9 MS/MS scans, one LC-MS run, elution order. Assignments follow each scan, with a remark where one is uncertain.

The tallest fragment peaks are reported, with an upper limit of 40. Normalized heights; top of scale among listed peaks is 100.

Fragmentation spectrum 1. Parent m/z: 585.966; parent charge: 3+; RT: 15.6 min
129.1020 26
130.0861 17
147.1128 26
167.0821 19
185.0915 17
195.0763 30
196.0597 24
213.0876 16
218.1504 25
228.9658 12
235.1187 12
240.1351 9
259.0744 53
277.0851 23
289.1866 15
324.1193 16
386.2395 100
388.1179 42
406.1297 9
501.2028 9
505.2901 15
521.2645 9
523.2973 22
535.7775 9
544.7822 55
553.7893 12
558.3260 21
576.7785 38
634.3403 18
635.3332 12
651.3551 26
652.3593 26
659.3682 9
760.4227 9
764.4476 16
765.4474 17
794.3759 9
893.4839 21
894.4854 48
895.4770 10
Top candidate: SGSTPHGAVTTTTPEGKK
Conf.: high, 90%
Modified residues: none
Observed mass: 1754.876 Da
Assignments: y1-H2O 129.1020, y1-NH3 130.0861, y1 147.1128, y5 558.3260, y6 659.3682, y7 760.4227, b9 794.3759
Likely co-fragmented peptide: EM[Oxidation]EIQHPAAK [z=2] - y2 218.1504, b2 277.0851, y3 289.1866, y4 386.2395, b3 406.1297, y5 523.2973, y6 651.3551, y8 893.4839

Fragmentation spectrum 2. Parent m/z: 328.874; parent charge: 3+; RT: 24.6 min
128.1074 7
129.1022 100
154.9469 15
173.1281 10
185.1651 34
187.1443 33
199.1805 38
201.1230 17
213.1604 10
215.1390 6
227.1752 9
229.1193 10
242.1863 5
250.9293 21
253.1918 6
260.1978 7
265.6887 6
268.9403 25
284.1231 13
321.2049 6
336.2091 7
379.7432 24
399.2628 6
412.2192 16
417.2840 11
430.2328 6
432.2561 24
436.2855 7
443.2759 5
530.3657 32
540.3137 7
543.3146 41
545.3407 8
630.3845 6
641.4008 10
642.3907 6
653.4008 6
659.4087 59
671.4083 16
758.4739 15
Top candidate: unidentified
Observed mass: 983.600 Da

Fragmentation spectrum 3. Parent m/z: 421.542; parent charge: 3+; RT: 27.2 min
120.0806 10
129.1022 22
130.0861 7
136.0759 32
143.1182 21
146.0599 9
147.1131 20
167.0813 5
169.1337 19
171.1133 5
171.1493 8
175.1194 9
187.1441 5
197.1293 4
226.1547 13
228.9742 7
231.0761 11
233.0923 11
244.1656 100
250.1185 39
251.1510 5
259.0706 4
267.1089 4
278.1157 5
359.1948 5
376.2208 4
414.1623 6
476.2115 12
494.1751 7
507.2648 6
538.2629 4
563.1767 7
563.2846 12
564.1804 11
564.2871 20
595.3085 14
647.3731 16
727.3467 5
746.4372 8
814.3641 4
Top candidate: no peptide assigned
Observed mass: 1261.604 Da

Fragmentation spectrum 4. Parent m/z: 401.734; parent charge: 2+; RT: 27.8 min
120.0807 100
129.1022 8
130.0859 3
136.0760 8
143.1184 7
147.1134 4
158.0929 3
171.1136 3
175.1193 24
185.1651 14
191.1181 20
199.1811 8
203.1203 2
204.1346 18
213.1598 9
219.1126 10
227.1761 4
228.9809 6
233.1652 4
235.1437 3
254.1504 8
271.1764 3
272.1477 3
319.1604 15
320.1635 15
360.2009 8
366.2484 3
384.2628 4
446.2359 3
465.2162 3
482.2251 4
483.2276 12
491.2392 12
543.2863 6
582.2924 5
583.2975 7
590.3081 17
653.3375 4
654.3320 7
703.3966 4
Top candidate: VLVMGAGR
Conf.: high, 90%
Modified residues: none
Observed mass: 801.453 Da
Assignments: y1-NH3 158.0929, y1 175.1193, a2 185.1651, b2 213.1598, y4 360.2009, y5 491.2392, y6 590.3081, y7 703.3966

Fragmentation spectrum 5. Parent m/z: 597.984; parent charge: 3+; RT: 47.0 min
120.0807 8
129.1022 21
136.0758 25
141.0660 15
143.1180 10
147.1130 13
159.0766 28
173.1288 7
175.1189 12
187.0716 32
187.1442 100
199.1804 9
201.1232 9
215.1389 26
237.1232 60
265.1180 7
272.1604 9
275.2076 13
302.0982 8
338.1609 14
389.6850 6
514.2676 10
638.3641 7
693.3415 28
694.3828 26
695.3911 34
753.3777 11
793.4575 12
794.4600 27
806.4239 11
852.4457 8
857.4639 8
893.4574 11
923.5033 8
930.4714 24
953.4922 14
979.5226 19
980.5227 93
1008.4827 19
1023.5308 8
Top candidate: ILEDQGIYLDDEKLK
Conf.: low, 55%
Observed mass: 1790.930 Da
Assignments: y1-H2O 129.1022, immonium Y 136.0758, y1 147.1130, a2 199.1804, y8 1023.5308

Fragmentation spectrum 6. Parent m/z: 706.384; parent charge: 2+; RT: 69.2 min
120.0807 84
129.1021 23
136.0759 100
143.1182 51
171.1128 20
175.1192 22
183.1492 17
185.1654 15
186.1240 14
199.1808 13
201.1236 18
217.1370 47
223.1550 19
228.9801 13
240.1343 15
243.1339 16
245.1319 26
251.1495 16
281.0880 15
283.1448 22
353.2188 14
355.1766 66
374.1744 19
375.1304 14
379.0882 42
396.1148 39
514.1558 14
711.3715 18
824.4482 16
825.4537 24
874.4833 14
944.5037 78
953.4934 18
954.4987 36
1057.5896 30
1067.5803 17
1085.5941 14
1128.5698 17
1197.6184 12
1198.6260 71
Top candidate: GIISLENFYLSR
Conf.: very low, 35%
Observed mass: 1410.753 Da
Assignments: immonium F 120.0807, immonium Y 136.0759, a2 143.1182, b2 171.1128, y1 175.1192, b4-H2O 353.2188, b8 874.4833, y9 1128.5698

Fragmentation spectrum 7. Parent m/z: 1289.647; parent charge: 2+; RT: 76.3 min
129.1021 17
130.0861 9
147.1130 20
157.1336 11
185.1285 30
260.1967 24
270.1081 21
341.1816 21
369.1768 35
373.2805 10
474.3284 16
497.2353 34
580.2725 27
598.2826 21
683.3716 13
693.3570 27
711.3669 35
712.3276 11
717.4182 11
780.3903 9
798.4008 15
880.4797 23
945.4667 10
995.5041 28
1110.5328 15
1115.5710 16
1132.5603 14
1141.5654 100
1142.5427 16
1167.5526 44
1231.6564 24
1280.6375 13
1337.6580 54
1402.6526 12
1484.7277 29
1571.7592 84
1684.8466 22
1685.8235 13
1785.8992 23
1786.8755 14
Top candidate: QVQEGDVLYTDVPQEDLEILFK
Conf.: low, 60%
Also possible: ESTGGISVHEEVM[Oxidation]RYLGIRNGEK via the M+1 peak (very low, 10%)
Different peptides fit this precursor.
Observed mass: 2577.279 Da
Assignments (best match): y1-H2O 129.1021, y1-NH3 130.0861, y1 147.1130, y20-NH3 2+ 1167.5526, y10 1231.6564, precursor-H2O 2+ 1280.6375

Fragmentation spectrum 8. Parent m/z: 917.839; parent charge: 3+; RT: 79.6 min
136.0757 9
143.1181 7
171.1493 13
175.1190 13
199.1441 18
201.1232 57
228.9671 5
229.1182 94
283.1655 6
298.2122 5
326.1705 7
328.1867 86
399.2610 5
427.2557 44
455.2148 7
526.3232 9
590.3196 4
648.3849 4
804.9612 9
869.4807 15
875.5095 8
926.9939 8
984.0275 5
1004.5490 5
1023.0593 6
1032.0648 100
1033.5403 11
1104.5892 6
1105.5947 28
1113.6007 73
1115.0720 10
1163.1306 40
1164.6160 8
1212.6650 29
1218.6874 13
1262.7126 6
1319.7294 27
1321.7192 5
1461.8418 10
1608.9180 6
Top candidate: no reliable match
Observed mass: 2750.495 Da

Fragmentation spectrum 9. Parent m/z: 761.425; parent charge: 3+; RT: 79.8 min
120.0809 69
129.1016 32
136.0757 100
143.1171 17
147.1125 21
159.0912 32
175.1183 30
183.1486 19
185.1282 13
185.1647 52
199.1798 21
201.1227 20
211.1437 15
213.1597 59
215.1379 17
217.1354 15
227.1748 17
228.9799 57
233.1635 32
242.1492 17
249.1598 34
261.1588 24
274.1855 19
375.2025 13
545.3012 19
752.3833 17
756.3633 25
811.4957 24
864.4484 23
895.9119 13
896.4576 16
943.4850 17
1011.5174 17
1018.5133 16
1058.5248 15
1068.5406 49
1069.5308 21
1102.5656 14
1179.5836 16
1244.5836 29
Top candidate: no reliable match
Observed mass: 2281.253 Da

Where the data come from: The sample: organism: Metallosphaera javensis; material: whole cells; treatment: none (host monoculture). The protease here was trypsin. The instrument was Orbitrap Exploris 480, and the fragmentation method was HCD.